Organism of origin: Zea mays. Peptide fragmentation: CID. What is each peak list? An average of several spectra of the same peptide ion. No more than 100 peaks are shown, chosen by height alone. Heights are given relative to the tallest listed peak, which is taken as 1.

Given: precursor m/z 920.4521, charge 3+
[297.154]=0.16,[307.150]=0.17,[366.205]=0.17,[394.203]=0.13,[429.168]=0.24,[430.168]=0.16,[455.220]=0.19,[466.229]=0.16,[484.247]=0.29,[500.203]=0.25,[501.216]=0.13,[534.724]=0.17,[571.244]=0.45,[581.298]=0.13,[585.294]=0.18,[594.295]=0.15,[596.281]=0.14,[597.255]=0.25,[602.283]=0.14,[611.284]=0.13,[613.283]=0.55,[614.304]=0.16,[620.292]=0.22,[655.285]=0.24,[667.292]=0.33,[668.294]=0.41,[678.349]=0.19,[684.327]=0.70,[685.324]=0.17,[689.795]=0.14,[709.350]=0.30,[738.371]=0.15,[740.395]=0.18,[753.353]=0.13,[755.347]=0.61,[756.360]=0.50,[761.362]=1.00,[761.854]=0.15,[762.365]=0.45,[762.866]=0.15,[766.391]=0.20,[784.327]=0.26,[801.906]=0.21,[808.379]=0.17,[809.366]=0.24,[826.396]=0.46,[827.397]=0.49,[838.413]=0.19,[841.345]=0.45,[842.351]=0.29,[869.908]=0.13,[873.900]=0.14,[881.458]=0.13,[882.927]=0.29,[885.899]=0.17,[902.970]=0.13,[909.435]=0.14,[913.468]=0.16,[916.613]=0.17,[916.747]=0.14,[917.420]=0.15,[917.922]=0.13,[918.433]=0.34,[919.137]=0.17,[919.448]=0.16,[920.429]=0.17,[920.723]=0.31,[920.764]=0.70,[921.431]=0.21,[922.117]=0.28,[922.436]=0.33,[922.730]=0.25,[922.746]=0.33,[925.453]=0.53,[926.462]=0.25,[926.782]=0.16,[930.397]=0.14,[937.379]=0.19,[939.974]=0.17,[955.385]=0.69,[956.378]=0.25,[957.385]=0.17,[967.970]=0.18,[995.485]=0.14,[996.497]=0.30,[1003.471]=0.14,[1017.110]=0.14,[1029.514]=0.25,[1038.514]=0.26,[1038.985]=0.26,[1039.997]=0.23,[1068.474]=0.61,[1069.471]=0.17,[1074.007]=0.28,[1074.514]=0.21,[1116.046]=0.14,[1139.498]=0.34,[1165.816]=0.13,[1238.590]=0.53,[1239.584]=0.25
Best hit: NNEAALAAAVANQPVSVAINGEDM[Oxidation]AFR [99%]
Modified residues: oxidation on M24; Formula: C116H187N35O41S; Matched intensity: 52%
Fragment matches:
y14++	761.362
b7+	684.327
y8+	955.385
b8+	755.347
y9+	1068.474
b6+	613.283
b10+	925.453
b13+	1238.590
b8+ isotope	756.360
b9+ isotope	827.397
b9+	826.396
y7+	841.345
y10+	1139.498
b7-NH3+	667.292
b11+	996.497
y7+ isotope	842.351
y21++	1074.007
y20++	1038.514
y6+	784.327
y20-H2O++	1029.514
b5+	500.203
b13+ isotope	1239.584
y8+ isotope	956.378
b10+ isotope	926.462
b9-NH3+	809.366
b4+	429.168
y5+	655.285
y21++ isotope	1074.514
y8-H2O+	937.379
a6+	585.294
y9++	534.724
b7+ isotope	685.324
b9-H2O+	808.379
y8+ 2nd isotope	957.385
y9+ isotope	1069.471
prec+++	920.429
y14++ isotope	761.854
y17-NH3++	909.435
y16-NH3++	873.900
y11-NH3++	611.284
b5+ isotope	501.216